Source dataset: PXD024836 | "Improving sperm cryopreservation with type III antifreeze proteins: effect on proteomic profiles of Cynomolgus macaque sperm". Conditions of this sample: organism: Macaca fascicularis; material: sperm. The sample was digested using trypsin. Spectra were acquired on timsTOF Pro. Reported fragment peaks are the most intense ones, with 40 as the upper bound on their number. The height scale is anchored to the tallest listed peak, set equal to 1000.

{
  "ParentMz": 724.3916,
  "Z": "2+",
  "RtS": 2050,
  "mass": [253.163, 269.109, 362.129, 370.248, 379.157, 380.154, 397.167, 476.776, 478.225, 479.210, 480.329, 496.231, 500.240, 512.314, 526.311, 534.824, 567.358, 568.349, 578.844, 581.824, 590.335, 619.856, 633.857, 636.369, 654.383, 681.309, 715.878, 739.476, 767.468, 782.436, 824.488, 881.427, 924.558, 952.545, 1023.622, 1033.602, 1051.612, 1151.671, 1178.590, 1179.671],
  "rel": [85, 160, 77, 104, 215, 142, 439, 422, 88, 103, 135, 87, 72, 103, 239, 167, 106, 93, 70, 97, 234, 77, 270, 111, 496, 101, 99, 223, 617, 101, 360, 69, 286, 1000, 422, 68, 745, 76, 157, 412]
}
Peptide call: IRPISSIGQVQSY
Estimated probability: 0.99
Modified residues: none
Elemental formula: C64H106N18O20
Monoisotopic mass: 1446.7831 Da
Precursor mass error: -10.0 ppm
Intensity explained: 86%
Specificity: one end was not made by the enzyme
Annotated peaks: 952.55 [b9]; 1051.61 [b10]; 767.47 [b7]; 654.38 [b6]; 397.17 [y3]; 476.78 [b9++]; 1023.62 [a10]; 1179.67 [b11]; 824.49 [b8]; 633.86 [b12++]; 526.31 [b10++]; 590.34 [b11++]; 739.48 [a7]; 379.16 [y3-H2O]; 269.11 [y2]; 1178.59 [y11]; 480.33 [b4]; 636.37 [b6-H2O]; 567.36 [b5]; 479.21 [y4-NH3]; 681.31 [y6]; 715.88 [precursor-NH3++]; 581.82 [b11-NH3++]; 478.23 [y4-H2O]; 496.23 [y4]; 253.16 [b2-NH3]; 1151.67 [a11]; 881.43 [y8]; 1033.60 [b10-H2O]